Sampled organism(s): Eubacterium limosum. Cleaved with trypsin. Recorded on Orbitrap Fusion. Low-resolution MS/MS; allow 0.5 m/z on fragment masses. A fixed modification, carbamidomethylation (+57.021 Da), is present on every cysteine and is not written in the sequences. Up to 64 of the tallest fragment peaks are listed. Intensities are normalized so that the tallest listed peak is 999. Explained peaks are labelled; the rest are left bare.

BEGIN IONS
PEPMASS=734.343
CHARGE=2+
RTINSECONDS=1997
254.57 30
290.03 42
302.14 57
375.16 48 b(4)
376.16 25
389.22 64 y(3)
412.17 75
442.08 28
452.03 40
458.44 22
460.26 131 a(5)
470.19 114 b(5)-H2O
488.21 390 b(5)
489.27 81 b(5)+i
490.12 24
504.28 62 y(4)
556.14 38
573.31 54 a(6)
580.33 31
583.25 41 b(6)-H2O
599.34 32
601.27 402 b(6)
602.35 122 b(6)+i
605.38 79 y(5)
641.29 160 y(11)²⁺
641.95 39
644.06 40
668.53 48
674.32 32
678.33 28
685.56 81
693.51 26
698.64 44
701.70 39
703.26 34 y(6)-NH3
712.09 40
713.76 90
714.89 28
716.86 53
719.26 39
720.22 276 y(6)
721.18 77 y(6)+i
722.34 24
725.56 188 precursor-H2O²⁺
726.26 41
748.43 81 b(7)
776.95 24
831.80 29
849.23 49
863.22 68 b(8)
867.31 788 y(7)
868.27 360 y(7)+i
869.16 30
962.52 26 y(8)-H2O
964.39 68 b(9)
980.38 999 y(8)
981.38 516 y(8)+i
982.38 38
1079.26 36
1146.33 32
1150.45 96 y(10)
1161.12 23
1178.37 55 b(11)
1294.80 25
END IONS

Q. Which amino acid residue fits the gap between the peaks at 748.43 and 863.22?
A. Measured gap 114.79 versus residue mass 115.03: a match to aspartate (D).

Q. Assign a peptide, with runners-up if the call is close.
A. ADMGIIFDTDVDR
P(correct): 99%
Alternative assignments: none

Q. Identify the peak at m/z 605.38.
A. It is y(5) at m/z 605.38: the last 5 residues (TDVDR), charge 1+.

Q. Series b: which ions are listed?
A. b4, b5, b6, b7, b8, b9 and b11.

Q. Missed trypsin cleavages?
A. The peptide contains none.